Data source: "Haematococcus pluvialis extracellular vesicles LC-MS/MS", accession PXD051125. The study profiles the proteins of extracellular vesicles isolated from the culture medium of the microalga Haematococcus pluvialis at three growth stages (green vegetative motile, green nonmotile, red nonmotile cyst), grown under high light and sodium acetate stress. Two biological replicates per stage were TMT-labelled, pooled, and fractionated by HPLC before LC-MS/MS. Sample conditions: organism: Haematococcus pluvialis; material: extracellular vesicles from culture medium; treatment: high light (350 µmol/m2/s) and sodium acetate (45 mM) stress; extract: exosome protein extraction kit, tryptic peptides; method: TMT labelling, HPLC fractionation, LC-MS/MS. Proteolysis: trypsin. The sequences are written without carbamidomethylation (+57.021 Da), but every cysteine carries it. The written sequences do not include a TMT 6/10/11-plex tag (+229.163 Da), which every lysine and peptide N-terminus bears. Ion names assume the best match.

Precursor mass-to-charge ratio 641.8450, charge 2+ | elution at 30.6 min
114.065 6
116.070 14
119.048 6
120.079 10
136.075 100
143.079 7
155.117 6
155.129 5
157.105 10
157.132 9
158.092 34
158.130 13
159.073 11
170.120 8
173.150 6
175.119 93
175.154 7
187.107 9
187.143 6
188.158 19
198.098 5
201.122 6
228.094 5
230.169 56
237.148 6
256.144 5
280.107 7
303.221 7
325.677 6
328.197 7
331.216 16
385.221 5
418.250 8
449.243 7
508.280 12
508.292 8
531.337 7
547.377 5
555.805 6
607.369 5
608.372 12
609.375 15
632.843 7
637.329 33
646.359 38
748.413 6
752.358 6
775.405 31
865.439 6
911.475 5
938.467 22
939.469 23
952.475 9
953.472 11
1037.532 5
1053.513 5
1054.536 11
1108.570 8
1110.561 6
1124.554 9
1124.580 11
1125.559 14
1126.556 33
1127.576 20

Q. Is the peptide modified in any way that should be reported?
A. None to report.

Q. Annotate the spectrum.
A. 175.119 -> y1, 508.292 -> y4, 637.329 -> y5, 752.358 -> y6, 865.439 -> y7, 952.475 -> y8, 331.216 -> b1, 418.250 -> b2, 531.337 -> b3, 646.359 -> b4, 775.405 -> b5, 938.467 -> b6, 1037.532 -> b7, 1108.570 -> b8, 158.092 -> y1-NH3, 328.197 -> y3-NH3, 303.221 -> a1, 632.843 -> prec-H2O++, 201.122 -> SL internal, 136.075 -> immonium Y, 230.169 -> intact tag, 939.469 -> b6 isotope, 953.472 -> y8 isotope

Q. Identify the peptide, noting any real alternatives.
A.
* TSLDEYVAR | confident, 99%